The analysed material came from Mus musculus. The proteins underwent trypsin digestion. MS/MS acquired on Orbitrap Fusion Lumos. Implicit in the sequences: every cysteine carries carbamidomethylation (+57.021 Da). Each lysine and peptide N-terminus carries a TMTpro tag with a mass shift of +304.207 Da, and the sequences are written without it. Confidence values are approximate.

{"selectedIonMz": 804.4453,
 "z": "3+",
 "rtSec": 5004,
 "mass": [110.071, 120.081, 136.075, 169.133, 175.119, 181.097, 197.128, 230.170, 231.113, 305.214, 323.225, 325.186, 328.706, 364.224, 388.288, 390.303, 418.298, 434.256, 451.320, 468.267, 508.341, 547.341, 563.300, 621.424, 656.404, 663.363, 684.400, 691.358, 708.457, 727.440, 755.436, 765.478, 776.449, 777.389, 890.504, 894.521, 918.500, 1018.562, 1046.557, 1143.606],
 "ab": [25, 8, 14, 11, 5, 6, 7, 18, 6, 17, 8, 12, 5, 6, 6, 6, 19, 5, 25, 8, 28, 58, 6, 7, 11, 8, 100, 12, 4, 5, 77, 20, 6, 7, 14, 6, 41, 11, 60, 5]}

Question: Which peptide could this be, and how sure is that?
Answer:
1. LEHAYQPVQFEGSLGK (confident)

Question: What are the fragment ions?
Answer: y1 451.320; y2 508.341; y3 621.424; y4 708.457; y5 765.478; y6 894.521; b1 418.298; b2 547.341; b3 684.400; b4 755.436; b5 918.500; b6 1046.557; b7 1143.606; b7-H2O 2+ 563.300; a1 390.303; a3 656.404; a4 727.440; a5 890.504; a6 1018.562; int PV-CO 169.133; int PV 197.128; int QPV 325.186; H immonium 110.071; F immonium 120.081; Y immonium 136.075; intact tag 305.214

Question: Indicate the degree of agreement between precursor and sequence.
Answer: The calculated m/z equals 804.4453; accordingly, the error equals 0.0 ppm.

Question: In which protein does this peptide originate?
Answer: Protein PAT1 homolog 1 (Patl1, Q3TC46), residues 469 to 484.